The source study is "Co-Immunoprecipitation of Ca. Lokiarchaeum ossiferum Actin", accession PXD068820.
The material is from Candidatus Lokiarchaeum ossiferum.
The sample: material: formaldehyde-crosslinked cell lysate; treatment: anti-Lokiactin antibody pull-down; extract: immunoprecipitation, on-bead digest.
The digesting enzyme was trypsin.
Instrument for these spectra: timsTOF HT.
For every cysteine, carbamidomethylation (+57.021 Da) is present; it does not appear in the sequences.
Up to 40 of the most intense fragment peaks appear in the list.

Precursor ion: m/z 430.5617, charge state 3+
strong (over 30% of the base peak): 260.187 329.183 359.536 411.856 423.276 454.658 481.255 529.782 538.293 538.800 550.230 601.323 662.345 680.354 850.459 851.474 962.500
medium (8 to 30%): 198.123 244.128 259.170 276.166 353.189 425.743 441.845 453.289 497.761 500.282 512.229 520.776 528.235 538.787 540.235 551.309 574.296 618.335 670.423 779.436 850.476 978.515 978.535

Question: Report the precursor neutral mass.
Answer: Mass (neutral) 1288.663 Da, computed as (m/z − 1.00728) × 3.

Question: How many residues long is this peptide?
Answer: The peptide has 11 residues.

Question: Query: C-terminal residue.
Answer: Lysine, K.

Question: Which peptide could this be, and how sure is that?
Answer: DVPQAVEEFKK
Est. probability: 0.99

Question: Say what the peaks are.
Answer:
y4 551.309
y4++ 276.166
y5 680.354
y6 779.436
y7 850.459
y7++ 425.743
y8 978.535
y9++ 538.293
y5-H2O 662.345
y8-NH3++ 481.255
y9-NH3++ 529.782